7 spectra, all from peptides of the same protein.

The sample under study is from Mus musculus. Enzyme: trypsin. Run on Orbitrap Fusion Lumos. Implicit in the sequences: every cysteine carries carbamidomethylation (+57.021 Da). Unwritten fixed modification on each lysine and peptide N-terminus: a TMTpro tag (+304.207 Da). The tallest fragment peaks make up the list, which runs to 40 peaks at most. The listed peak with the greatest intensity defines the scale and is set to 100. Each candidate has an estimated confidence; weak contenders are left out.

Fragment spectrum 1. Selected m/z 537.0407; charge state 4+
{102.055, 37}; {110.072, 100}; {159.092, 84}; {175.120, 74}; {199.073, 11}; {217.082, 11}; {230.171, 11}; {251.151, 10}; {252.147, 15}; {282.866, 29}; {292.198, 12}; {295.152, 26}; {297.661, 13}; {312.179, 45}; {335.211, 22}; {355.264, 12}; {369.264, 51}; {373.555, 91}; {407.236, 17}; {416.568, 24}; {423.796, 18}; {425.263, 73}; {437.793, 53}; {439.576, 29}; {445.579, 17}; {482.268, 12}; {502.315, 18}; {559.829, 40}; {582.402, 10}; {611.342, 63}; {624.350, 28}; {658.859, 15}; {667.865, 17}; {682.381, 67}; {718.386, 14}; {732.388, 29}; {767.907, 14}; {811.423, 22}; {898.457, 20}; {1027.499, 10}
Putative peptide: KHEDESEAWLHR
Assignment confidence: confident, 99%
Next best: none
Peak identities: 175.120 [y1], 312.179 [y2], 425.263 [y3], 611.342 [y4], 682.381 [y5], 811.423 [y6], 898.457 [y7], 1027.499 [y8], 369.264 [b1++], 437.793 [b2++], 292.198 [b2+++], 502.315 [b3++], 335.211 [b3+++], 559.829 [b4++], 373.555 [b4+++], 624.350 [b5++], 416.568 [b5+++], 667.865 [b6++], 445.579 [b6+++], 732.388 [b7++], 767.907 [b8++], 295.152 [y2-NH3], 297.661 [y4-NH3++], 658.859 [b6-H2O++], 199.073 [int(ES-H2O)], 217.082 [int(ES)], 251.151 [int(LH)], 102.055 [imm. E], 110.072 [imm. H], 159.092 [imm. W]

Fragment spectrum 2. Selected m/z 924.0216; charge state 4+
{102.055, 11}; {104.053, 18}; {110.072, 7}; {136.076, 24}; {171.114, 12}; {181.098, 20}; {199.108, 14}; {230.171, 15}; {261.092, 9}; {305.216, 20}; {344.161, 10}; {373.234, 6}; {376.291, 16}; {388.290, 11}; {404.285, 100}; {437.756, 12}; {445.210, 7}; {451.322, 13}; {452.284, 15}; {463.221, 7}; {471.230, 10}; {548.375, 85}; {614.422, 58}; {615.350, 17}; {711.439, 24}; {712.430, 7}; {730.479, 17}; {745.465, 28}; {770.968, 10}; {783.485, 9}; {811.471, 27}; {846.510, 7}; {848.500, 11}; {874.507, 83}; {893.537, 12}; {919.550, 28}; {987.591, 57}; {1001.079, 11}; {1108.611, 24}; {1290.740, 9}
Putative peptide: VPLMELPTYTGSVYPTVKPYHYPK
Assignment confidence: confident, 99%
Next best: none
Peak identities: 451.322 [y1], 548.375 [y2], 711.439 [y3], 848.500 [y4], 1108.611 [y6], 770.968 [y7++], 919.550 [y10++], 1001.079 [y11++], 404.285 [b1], 614.422 [b3], 745.465 [b4], 874.507 [b5], 987.591 [b6], 376.291 [a1], 846.510 [a5], 171.114 [int(PT-CO)], 181.098 [int(PT-H2O)], 199.108 [int(PT)], 261.092 [int(ME)], 463.221 [int(PTYT)], 471.230 [int(PLME)], 730.479 [int(PTVK)], 102.055 [imm. E], 104.053 [imm. M], 110.072 [imm. H], 136.076 [imm. Y], 305.216 [whole tag]

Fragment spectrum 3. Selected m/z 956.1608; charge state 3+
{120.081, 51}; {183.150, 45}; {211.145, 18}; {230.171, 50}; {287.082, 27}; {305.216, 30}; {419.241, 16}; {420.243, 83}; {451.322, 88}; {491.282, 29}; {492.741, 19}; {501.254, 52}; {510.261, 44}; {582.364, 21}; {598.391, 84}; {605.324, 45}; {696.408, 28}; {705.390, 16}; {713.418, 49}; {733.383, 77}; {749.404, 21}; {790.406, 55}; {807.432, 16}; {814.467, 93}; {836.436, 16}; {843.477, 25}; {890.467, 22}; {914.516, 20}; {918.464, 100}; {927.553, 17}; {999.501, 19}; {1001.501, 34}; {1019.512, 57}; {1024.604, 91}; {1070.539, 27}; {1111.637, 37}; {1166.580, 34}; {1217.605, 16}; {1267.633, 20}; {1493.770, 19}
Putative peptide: GENQGQTFTCGSALSPITDFK
Assignment confidence: confident, 99%
Next best: none
Peak identities: 451.322 [y1], 598.391 [y2], 713.418 [y3], 814.467 [y4], 927.553 [y5], 1024.604 [y6], 1111.637 [y7], 491.282 [b2], 605.324 [b3], 733.383 [b4], 790.406 [b5], 918.464 [b6], 1019.512 [b7], 1166.580 [b8], 1267.633 [b9], 1001.501 [b7-H2O], 705.390 [a4], 890.467 [a6], 183.150 [int(PI-CO)], 211.145 [int(PI)], 120.081 [imm. F], 305.216 [whole tag]

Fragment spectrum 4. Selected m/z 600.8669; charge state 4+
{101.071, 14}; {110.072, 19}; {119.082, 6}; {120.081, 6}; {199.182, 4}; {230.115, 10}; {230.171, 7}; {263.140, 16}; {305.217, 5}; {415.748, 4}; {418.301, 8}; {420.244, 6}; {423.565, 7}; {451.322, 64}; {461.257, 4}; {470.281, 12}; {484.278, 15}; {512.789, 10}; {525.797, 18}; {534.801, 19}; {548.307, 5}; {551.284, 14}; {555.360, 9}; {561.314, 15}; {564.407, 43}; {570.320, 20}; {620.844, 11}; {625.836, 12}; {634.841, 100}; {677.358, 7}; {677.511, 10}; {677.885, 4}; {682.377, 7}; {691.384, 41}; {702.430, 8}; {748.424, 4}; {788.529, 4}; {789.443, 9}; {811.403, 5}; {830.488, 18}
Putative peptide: IHFQHTAELITQLIK
Assignment confidence: confident, 99%
Next best: none
Peak identities: 451.322 [y1], 564.407 [y2], 418.301 [b1], 555.360 [b2], 702.430 [b3], 830.488 [b4], 415.748 [b4++], 484.278 [b5++], 534.801 [b6++], 570.320 [b7++], 634.841 [b8++], 423.565 [b8+++], 691.384 [b9++], 461.257 [b9+++], 788.529 [y4-NH3], 525.797 [b6-H2O++], 561.314 [b7-H2O++], 625.836 [b8-H2O++], 682.377 [b9-H2O++], 789.443 [b11-H2O++], 230.115 [int(TQ)], 101.071 [imm. Q], 110.072 [imm. H], 120.081 [imm. F], 305.217 [whole tag]

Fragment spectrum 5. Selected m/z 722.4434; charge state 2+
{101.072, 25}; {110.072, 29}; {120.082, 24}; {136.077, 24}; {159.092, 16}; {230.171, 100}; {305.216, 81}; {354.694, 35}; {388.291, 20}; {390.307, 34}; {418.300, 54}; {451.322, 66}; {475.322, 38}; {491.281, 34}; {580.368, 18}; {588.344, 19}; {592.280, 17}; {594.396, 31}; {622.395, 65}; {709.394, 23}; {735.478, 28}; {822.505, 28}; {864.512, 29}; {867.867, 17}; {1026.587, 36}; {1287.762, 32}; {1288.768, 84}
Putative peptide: LGFLEEK
Assignment confidence: confident, 99%
Next best: none
Peak identities: 451.322 [y1], 580.368 [y2], 709.394 [y3], 822.505 [y4], 1026.587 [y6], 418.300 [b1], 475.322 [b2], 622.395 [b3], 735.478 [b4], 864.512 [b5], 390.307 [a1], 594.396 [a3], 120.082 [imm. F], 305.216 [whole tag]

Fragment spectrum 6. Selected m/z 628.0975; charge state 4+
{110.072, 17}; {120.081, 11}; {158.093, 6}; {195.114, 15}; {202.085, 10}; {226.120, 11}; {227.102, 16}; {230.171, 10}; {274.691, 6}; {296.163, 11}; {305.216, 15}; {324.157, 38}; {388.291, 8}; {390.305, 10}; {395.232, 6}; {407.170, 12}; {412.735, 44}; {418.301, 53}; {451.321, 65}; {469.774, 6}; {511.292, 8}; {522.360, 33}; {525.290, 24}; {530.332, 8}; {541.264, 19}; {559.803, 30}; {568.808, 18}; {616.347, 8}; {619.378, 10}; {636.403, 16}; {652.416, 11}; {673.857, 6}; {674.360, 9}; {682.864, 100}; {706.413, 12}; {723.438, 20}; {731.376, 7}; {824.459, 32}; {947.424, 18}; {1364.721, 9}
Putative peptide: IPHGDPQSLDPPEVSNAK
Assignment confidence: confident, 99%
Next best: none
Peak identities: 451.321 [y1], 522.360 [y2], 636.403 [y3], 723.438 [y4], 418.301 [b1], 652.416 [b3], 824.459 [b5], 412.735 [b5++], 525.290 [b7++], 568.808 [b8++], 1364.721 [b10], 682.864 [b10++], 619.378 [y3-NH3], 706.413 [y4-NH3], 559.803 [b8-H2O++], 616.347 [b9-H2O++], 673.857 [b10-H2O++], 390.305 [a1], 195.114 [int(PP)], 202.085 [int(SN)], 226.120 [int(PQ)], 227.102 [int(PE)], 324.157 [int(PPE)], 407.170 [int(PHGD)], 541.264 [int(PQSLD)], 110.072 [imm. H], 305.216 [whole tag], 674.360 [b10-H2O++ isotope]

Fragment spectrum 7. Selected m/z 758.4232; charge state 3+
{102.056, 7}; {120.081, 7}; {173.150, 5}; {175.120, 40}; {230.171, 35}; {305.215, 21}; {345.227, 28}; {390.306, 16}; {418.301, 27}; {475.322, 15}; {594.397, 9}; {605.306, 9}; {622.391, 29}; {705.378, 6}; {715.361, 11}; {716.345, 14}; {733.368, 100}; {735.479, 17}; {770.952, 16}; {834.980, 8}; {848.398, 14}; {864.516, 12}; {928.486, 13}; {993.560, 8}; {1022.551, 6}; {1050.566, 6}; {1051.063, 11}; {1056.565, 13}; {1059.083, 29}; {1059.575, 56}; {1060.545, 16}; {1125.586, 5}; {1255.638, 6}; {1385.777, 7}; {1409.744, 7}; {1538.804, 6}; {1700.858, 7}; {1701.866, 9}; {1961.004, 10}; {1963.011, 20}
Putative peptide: LGFLEEKDQMEAVR
Assignment confidence: confident, 99%
Next best: none
Peak identities: 175.120 [y1], 345.227 [y3], 605.306 [y5], 733.368 [y6], 848.398 [y7], 1409.744 [y9], 705.378 [y9++], 1538.804 [y10], 928.486 [y13++], 418.301 [b1], 475.322 [b2], 622.391 [b3], 735.479 [b4], 864.516 [b5], 993.560 [b6], 770.952 [b8++], 834.980 [b9++], 715.361 [y6-H2O], 716.345 [y6-NH3], 390.306 [a1], 594.397 [a3], 102.056 [imm. E], 120.081 [imm. F], 305.215 [whole tag]

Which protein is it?
A-type potassium channel modulatory protein DPP6 (Dpp6, Q9Z218).

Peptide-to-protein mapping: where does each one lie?
IPHGDPQSLDPPEVSNAK (163-180), VPLMELPTYTGSVYPTVKPYHYPK (262-285), KHEDESEAWLHR (360-371), LGFLEEK (619-625), LGFLEEKDQMEAVR (619-632), GENQGQTFTCGSALSPITDFK (665-685), IHFQHTAELITQLIK (734-748).

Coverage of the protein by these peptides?
The protein has 804 residues and they cover 104 of them (13%).